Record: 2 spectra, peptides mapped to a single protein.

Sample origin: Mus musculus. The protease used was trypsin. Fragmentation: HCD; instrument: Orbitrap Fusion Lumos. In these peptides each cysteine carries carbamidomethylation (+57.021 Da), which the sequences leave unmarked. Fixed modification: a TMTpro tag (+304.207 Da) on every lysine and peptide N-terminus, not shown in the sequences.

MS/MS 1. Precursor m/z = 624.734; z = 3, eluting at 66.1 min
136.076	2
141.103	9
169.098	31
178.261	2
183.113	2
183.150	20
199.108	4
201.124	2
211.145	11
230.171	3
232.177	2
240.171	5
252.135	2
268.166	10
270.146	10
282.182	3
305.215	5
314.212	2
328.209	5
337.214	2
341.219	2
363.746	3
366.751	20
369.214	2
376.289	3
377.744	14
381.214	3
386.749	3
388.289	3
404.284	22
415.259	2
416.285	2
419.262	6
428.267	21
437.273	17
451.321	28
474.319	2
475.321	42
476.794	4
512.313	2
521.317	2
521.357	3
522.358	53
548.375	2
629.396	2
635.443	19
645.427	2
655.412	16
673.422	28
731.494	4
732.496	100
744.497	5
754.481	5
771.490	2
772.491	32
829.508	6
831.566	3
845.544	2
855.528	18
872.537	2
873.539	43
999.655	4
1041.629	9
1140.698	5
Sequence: VAPTVTPAVPLAK
Match confidence: secure, 99%
Fragment assignments: int AP-CO 141.103, int AP 169.098, int TV-H2O 183.113, int PL-CO 183.150, int PT 199.108, int TV 201.124, int PL 211.145, int APT-H2O 252.135, int PAV 268.166, int APT 270.146, int PLA 282.182, cleaved tag 305.215, y4++ 366.751, int APTV 369.214, a1+ 376.289, b1+ 404.284, y5++ 416.285, y1+ 451.321, b2+ 475.321, y2+ 522.358, y3+ 635.443, a4+ 645.427, b4-H2O+ 655.412, b4+ 673.422, y4+ 732.496, a5+ 744.497, b5-H2O+ 754.481, b5+ 772.491, y5+ 831.566, a6+ 845.544, b6-H2O+ 855.528, b6+ 873.539, y7+ 999.655, b8+ 1041.629, b9+ 1140.698

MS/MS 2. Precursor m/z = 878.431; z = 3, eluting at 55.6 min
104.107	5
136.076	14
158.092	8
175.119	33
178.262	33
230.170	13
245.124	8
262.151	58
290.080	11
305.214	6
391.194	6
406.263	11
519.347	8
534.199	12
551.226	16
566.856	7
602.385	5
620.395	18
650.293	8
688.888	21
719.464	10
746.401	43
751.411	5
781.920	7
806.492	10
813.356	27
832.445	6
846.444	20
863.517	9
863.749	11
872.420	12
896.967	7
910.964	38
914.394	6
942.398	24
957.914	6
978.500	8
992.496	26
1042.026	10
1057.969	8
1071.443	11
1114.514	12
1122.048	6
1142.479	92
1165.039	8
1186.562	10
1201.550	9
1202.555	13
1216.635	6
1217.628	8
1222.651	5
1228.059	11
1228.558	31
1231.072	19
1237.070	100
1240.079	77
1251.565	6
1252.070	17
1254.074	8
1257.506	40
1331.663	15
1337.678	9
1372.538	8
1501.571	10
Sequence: TLTVSGLREDDAEEYVCESR
Match confidence: secure, 99%
Fragment assignments: imm Y 136.076, y1-NH3+ 158.092, y1+ 175.119, y2-NH3+ 245.124, y2+ 262.151, int CE 290.080, cleaved tag 305.214, y3+ 391.194, b1+ 406.263, b2+ 519.347, y4-NH3+ 534.199, y4+ 551.226, b8++ 566.856, b3-H2O+ 602.385, b3+ 620.395, y5+ 650.293, b10++ 688.888, b4+ 719.464, b11++ 746.401, b12++ 781.920, b5+ 806.492, y6+ 813.356, b13++ 846.444, b6+ 863.517, parent-H2O+++ 872.420, b14++ 910.964, y15++ 914.394, y7+ 942.398, y16++ 957.914, b15++ 992.496, b16++ 1042.026, y18++ 1057.969, y8+ 1071.443, y19++ 1114.514, b17++ 1122.048, y9+ 1142.479, b18++ 1186.562, y10+ 1257.506, y11+ 1372.538, y12+ 1501.571

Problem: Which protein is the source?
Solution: Obscurin (Obscn, A2AAJ9).